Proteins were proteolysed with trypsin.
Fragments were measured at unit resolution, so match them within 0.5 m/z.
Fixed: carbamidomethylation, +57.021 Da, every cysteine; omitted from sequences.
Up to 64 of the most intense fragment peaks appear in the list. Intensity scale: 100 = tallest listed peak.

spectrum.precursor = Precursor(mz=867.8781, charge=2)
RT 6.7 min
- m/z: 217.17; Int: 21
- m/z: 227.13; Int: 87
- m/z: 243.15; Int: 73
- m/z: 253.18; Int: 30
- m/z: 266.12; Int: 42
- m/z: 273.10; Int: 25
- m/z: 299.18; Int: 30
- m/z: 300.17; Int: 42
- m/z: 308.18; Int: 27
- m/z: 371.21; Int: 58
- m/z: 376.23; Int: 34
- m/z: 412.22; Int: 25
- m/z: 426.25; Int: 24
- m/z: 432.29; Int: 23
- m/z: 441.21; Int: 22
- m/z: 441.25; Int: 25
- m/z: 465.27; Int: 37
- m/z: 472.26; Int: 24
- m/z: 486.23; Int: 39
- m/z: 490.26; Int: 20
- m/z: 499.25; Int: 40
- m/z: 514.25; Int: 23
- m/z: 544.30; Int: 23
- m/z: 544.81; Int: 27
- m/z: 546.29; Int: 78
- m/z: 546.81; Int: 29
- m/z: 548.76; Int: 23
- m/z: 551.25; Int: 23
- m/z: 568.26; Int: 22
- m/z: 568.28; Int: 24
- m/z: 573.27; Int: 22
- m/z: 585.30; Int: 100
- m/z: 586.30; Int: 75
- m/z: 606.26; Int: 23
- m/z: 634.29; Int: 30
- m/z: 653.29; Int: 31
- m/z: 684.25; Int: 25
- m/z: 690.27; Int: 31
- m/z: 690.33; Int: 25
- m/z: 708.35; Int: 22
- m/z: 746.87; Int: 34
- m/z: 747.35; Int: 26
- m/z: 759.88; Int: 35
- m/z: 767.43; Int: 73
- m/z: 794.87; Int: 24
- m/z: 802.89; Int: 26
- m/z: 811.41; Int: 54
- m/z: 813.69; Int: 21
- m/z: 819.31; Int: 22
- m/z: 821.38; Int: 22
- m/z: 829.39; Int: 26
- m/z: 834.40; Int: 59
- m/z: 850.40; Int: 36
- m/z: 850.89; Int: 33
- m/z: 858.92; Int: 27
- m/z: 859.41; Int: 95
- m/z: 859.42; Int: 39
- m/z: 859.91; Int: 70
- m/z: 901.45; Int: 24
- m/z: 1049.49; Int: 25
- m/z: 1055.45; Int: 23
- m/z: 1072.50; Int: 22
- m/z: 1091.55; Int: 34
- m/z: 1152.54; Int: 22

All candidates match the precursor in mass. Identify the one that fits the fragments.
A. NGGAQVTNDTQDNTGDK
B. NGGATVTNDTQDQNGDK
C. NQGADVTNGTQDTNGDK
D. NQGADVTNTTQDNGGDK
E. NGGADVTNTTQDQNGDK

The answer is NQGADVTNTTQDNGGDK, option D.

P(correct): 99%
Peaks accounted for: 243.15 (b2), 300.17 (b3), 371.21 (b4), 376.23 (y4), 472.26 (y5-H2O), 486.23 (b5), 490.26 (y5), 568.28 (b6-NH3), 585.30 (b6), 746.87 (y15²⁺), 834.40 (y8), 858.92 (precursor-H2O²⁺), 901.45 (b9), 1049.49 (y10)